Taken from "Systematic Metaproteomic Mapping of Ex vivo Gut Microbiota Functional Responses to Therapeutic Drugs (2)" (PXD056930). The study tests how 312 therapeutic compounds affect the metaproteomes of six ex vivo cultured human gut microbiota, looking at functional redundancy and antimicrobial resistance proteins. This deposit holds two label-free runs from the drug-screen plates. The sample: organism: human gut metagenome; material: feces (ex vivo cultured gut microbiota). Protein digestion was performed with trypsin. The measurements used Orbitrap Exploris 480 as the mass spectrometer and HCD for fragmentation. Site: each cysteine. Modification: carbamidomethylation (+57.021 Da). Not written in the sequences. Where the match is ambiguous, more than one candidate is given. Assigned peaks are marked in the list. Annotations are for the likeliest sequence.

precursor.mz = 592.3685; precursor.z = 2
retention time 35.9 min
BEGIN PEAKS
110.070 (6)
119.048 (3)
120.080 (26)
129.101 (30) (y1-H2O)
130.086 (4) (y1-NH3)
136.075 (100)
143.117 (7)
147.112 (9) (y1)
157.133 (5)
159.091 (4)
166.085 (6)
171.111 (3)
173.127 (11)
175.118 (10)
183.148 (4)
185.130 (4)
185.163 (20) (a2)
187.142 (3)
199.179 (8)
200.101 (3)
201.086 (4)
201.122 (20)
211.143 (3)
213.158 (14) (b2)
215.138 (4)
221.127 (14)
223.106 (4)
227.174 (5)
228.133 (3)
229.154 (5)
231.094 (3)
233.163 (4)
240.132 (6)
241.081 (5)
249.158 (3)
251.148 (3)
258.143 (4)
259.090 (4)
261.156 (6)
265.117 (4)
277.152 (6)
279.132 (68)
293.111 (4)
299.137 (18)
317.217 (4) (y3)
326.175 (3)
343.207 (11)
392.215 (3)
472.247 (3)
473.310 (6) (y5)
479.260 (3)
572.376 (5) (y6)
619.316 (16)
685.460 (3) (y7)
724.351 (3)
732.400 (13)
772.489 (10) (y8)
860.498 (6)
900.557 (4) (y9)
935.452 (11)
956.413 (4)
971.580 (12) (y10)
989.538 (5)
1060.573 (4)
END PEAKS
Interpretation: VLAQSIVGVGLK (0.90)
Precursor error: -9.4 ppm
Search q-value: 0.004
Neutral mass: 1182.722 Da
Termini: one end was not made by the enzyme
Residues the ladder does not order: V1-L2, G8-V9, G10-L11